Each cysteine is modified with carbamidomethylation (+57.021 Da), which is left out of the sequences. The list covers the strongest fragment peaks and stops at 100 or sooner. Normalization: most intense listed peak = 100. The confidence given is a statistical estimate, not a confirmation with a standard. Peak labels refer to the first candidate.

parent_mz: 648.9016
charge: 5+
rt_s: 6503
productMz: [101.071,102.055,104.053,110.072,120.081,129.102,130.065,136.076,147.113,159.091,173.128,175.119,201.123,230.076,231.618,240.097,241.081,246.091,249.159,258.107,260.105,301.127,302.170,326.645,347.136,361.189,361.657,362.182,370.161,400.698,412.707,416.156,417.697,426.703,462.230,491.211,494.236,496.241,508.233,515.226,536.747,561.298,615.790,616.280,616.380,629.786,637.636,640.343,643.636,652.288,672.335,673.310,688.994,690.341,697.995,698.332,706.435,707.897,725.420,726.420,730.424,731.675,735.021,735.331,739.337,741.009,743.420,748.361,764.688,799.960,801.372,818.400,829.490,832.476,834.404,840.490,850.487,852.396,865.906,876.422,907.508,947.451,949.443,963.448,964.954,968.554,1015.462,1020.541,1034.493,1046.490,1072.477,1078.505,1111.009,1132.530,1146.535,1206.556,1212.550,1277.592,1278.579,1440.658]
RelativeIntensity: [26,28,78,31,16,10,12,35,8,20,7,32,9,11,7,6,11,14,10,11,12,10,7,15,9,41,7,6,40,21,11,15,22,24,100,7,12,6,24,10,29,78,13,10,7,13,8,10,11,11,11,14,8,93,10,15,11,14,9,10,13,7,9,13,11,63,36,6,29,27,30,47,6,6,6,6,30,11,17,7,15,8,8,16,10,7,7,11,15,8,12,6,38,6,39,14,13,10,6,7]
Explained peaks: 101.071 (imm. Q); 102.055 (imm. E); 104.053 (imm. M); 110.072 (imm. H); 136.076 (imm. Y); 159.091 (imm. W); 173.128 (int. SL-CO); 175.119 (y1); 201.123 (int. SL); 231.618 (y4(2+)); 240.097 (int. QE-H2O); 258.107 (int. QE); 260.105 (int. MQ); 301.127 (b2); 326.645 (b5(2+)); 370.161 (b6(2+)); 400.698 (y7-H2O(2+)); 416.156 (b3); 417.697 (b7-H2O(2+)); 426.703 (b7(2+)); 462.230 (y4); 491.211 (int. PTYE); 508.233 (b8(2+)); 515.226 (b4); 536.747 (b9(2+)); 561.298 (y5); 629.786 (b10(2+)); 643.636 (b16(3+)); 652.288 (b5); 672.335 (y6-H2O); 690.341 (y6); 697.995 (b17(3+)); 698.332 (b17(3+) isotope); 741.009 (b18(3+)); 764.688 (b19(3+)); 801.372 (y7-NH3); 818.400 (y7); 852.396 (b7); 865.906 (b14(2+)); 949.443 (y8); 964.954 (b16(2+)); 1015.462 (b8); 1046.490 (b17(2+)); 1072.477 (b9); 1111.009 (b18(2+)); 1146.535 (b19(2+)); 1440.658 (b24(2+))
ID: HYDVHSLYGWSQTRPTYEAMQEVTGER
Reliability: confident
Modifications: none
Theoretical neutral mass: 3239.4731 Da
Mass error: -0.4 ppm
Matched intensity: 66%
Bonds covered: 20 of 26
Protein: Sucrase-isomaltase, intestinal (Mgam, A0A571BF69)
Location: 1452-1478
Precursor neutral mass: 3239.472 Da
Order not shown by the fragments: H1-Y2, S11-R14, P15-T16, G25-E26

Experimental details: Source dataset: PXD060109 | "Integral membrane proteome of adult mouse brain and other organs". The material is from Mus musculus. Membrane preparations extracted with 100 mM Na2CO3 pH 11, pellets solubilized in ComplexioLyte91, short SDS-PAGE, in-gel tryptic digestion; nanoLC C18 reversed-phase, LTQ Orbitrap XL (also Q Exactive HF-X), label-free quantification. Recorded for this sample: genotype: wild type; material: intestine; extract: integral membrane fraction (carbonate-extracted); time: adult. The protease here was trypsin.